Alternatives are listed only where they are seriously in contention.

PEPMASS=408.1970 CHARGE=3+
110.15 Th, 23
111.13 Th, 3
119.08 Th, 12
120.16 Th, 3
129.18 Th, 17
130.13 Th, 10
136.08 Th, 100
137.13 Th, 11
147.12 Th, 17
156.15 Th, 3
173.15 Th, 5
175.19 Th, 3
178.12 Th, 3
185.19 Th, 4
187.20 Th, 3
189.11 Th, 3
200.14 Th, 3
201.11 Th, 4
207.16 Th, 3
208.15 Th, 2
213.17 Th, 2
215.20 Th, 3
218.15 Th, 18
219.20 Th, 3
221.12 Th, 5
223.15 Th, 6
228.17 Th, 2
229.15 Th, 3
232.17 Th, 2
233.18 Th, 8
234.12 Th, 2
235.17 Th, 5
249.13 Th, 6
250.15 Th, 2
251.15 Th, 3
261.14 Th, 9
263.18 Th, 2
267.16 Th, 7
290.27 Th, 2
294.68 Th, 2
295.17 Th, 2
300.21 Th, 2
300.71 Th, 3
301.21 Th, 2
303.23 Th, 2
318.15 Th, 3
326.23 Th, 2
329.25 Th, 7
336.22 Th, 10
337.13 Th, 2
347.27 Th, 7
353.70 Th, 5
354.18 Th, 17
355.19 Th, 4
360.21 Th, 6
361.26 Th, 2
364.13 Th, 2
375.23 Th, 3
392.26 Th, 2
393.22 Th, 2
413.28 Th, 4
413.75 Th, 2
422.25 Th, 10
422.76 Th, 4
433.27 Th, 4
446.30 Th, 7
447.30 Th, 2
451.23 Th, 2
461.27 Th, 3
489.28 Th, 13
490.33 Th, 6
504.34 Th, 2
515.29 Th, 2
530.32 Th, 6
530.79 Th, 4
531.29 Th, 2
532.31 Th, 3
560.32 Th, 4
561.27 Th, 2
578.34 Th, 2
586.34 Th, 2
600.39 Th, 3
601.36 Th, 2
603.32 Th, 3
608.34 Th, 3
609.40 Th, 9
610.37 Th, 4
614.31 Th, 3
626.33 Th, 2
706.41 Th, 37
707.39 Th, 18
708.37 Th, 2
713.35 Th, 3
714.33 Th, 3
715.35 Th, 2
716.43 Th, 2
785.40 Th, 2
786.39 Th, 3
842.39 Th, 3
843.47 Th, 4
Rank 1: YSEHPYVEAK 99%
Modified residues: none; Formula: C56H79N13O18; Theoretical neutral mass: 1221.5666 Da; Precursor mass error: +2.1 ppm; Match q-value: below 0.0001; Protein match: CCA-adding enzyme (cca, A9A3X8); Residues: 100-109; Organism: Nitrosopumilus maritimus; Order taken from the database: Y1-S2
Peak labels: 147.12 (y1 +K); 218.15 (y2 +A); 347.27 (y3 +E); 446.30 (y4 +V); 609.40 (y5 +Y); 706.41 (y6 +P); 843.47 (y7 +H); 422.25 (y7 2+); 251.15 (b2 +YS); 614.31 (b5 +EHP); 129.18 (y1-H2O); 329.25 (y3-H2O); 233.18 (b2-H2O); 223.15 (a2); 489.28 (a4); 354.18 (y6 2+ or y9 3+); 110.15 (immonium H); 136.08 (immonium Y); 447.30 (y4 13C); 610.37 (y5 13C); 707.39 (y6 13C)

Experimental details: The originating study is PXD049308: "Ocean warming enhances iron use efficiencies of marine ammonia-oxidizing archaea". Species: Nitrosopumilus maritimus SCM1. The sample: strain: SCM1; material: whole cells; medium: trace metal clean medium with 1 mM ammonia. The sample was digested using trypsin. The measurements were made on Orbitrap Fusion. Low-resolution MS/MS; allow 0.5 m/z on fragment masses.